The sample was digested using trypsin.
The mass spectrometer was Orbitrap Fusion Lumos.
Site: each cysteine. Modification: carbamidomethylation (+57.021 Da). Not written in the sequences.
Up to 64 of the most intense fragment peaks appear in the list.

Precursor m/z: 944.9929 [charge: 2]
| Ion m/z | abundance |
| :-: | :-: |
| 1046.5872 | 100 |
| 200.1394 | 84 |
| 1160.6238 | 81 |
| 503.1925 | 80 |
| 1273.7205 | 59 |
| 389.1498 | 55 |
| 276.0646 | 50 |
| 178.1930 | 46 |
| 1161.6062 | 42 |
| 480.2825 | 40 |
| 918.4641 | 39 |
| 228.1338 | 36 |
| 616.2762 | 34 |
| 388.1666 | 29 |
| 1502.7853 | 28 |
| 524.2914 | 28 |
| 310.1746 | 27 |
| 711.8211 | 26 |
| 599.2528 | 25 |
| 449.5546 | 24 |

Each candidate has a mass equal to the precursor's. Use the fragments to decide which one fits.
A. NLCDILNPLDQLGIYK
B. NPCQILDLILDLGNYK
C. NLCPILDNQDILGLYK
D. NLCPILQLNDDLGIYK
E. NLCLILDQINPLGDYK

A.

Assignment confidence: 99%
Ion assignments: 200.1394 [a2], 228.1338 [b2], 276.0646 [int(CD)], 310.1746 [y2], 388.1666 [b3], 389.1498 [int(LCD)], 480.2825 [y4], 503.1925 [b4], 599.2528 [b5-NH3], 616.2762 [b5], 1046.5872 [y9], 1160.6238 [y10], 1273.7205 [y11]